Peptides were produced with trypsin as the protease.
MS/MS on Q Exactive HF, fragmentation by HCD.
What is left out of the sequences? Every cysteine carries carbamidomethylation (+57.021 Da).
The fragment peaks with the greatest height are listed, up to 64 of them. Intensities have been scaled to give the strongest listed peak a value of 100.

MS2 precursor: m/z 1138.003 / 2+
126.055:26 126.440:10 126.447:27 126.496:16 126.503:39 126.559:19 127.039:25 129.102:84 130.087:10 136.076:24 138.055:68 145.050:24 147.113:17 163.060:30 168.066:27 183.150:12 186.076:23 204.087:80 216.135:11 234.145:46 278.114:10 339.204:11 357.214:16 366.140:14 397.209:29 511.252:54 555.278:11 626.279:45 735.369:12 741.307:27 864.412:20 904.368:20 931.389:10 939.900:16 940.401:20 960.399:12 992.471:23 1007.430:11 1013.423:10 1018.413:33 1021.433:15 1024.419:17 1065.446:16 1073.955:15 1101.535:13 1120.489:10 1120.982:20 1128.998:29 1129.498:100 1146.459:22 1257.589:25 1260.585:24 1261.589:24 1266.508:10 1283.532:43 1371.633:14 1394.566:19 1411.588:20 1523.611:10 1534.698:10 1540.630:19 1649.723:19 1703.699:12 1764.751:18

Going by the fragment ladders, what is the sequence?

For precursor m/z 1138.003 and charge 2+: neutral mass 2273.991 Da.

y series, reading in from the C-terminus, initial value water plus a proton (19.018):
y1 147.113: +128.095 = K
y2 234.145: +87.032 = S
y3 397.209: +163.064 = Y
y4 511.252: +114.043 = N
y5 626.279: +115.027 = D
y6 741.307: +115.028 = D
y7 904.368: +163.061 = Y
y8 1018.413: +114.045 = N
y10 1283.532: +265.119 = possibly H + Q (order not shown)
y11 1411.588: +128.056 = Q
y12 1540.630: +129.042 = E
y13 1703.699: +163.069 = Y
From: last y ion; to: whole peptide (MH+); difference: 571.30 = an unresolved gap

For the b series, read from the N-terminus and start from a proton (1.007):
b(n) 357.214: +356.207 = an unresolved gap
b(n) 735.369: +378.155 = an unresolved gap
b(n) 864.412: +129.043 = E
b(n) 992.471: +128.059 = Q
b(n) 1257.589: +265.118 = possibly H + Q (order not shown)
b(n) 1371.633: +114.044 = N
b(n) 1534.698: +163.065 = Y
b(n) 1649.723: +115.025 = D
b(n) 1764.751: +115.028 = D

Joining the ladders at b 357.214 and y 1703.699: 215.09 = possibly N + T, or Q + S (order not shown)

Result: [356.207][215.09]YEQ[265.118]NYDDNYSK, incomplete where a mass is shown.

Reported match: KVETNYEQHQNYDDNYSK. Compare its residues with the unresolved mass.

356.207: KVE, 356.206 by calculation
215.09: TN, 215.091 by calculation
265.118: HQ, 265.117 by calculation
The peptide's calculated mass is 2273.983 Da.

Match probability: 0.99
Fragment assignments:
y1-H2O	129.102
y1-NH3	130.087
imm. Y	136.076
y1	147.113
y2-H2O	216.135
y2	234.145
internal NY	278.114
b3-H2O	339.204
b3	357.214
y3	397.209
y4	511.252
b5-NH3	555.278
y5	626.279
b6	735.369
y6	741.307
b7	864.412
y7	904.368
b15-NH3++	931.389
b15++	939.900
b15++ isotope	940.401
b8	992.471
y8	1018.413
b16++	1021.433
y16++	1024.419
y17-NH3++	1065.446
y17++	1073.955
p-H2O++	1128.998
p-NH3++	1129.498
b10	1257.589
y10-NH3	1266.508
y10	1283.532
b11	1371.633
y11-NH3	1394.566
y11	1411.588
y12-NH3	1523.611
b12	1534.698
y12	1540.630
b13	1649.723
y13	1703.699
b14	1764.751